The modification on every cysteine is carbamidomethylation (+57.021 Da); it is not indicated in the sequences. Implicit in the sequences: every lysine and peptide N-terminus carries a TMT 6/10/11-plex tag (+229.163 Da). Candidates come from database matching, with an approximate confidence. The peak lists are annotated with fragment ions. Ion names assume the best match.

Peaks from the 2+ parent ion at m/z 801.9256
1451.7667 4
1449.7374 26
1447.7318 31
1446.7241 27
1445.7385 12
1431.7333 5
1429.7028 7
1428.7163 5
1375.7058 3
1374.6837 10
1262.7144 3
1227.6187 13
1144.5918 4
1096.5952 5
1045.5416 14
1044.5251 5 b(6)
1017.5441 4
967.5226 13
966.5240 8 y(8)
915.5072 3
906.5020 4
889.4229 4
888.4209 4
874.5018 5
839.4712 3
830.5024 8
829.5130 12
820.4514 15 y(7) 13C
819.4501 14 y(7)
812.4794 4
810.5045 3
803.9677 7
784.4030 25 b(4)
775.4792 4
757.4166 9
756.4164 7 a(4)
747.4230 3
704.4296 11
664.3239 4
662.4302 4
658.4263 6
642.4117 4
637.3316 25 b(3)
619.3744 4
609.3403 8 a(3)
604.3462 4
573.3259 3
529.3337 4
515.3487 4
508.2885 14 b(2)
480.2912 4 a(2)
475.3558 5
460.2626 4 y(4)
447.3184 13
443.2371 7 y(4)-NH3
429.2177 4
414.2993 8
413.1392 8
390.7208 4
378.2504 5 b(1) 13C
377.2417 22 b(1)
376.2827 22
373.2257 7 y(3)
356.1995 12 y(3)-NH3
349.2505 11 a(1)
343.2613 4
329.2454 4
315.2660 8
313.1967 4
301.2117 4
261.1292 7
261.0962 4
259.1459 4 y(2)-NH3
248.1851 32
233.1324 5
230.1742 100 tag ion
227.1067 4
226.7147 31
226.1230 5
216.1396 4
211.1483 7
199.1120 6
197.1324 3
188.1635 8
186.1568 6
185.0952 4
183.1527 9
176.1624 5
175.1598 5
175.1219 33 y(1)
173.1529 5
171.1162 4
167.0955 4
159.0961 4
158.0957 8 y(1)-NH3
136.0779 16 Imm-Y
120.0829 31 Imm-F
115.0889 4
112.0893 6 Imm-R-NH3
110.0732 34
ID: FMEFPYVSPTR
Confidence in the match: confident, 99%
PTMs: only the fixed ones
Molecular formula: C73[13C]4H112N15[15N]O19S
Theoretical neutral mass: 1601.8115 Da
Matched intensity: 40%
Cleavages seen: 8 of 10
Precursor neutral mass: 1601.837 Da
Residues whose order the peaks leave open: P5-Y6, P9-T10

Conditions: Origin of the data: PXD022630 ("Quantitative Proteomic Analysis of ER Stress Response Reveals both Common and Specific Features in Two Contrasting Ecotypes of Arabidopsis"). The sample originates from Arabidopsis thaliana. Conditions of this sample: material: whole seedlings. The sample was digested using trypsin. Fragmentation was carried out by HCD, with Q Exactive as the instrument.